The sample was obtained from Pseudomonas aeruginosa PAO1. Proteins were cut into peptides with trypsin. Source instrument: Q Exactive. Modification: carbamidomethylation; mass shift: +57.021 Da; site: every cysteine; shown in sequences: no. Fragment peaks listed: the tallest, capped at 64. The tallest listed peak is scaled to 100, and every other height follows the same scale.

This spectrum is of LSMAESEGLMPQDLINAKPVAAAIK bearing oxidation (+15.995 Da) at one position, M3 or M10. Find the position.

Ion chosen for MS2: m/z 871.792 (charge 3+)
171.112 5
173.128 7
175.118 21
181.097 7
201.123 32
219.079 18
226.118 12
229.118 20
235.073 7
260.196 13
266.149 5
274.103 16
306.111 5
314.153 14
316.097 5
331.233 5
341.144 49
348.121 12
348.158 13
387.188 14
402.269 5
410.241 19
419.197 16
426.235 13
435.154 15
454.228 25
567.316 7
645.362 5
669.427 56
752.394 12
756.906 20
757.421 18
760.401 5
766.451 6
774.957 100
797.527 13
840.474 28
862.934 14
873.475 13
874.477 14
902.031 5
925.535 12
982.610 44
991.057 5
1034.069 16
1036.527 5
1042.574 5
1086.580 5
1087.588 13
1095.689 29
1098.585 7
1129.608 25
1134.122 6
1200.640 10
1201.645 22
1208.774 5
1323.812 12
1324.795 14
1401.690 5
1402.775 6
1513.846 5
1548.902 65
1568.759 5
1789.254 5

site: M3 | peptide: LSM(ox)AESEGLMPQDLINAKPVAAAIK. Modification at M3 explains b3 at 348.158, b4 at 419.197 and y16++ at 840.474; modification at M10 does not.

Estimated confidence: 99%
Marked peaks:
* 171.11 = internal GL
* 173.13 = a2
* 201.12 = b2
* 219.08 = internal M(ox)A
* 226.12 = internal PQ
* 229.12 = internal DL
* 235.07 = internal SM(ox)
* 260.20 = y2
* 274.10 = internal SEG
* 306.11 = internal SM(ox)A
* 331.23 = y3
* 341.14 = internal PQD
* 348.12 = internal M(ox)AE
* 348.16 = b3
* 387.19 = internal SEGL
* 402.27 = y4
* 410.24 = internal PVAAA
* 419.20 = b4
* 435.15 = internal SM(ox)AE
* 454.23 = internal PQDL
* 567.32 = internal PQDLI
* 669.43 = y7
* 766.45 = y15-NH3++
* 774.96 = y15++
* 797.53 = y8
* 840.47 = y16++
* 925.54 = y18++
* 982.61 = y10
* 1095.69 = y11
* 1208.77 = y12
* 1323.81 = y13
* 1548.90 = y15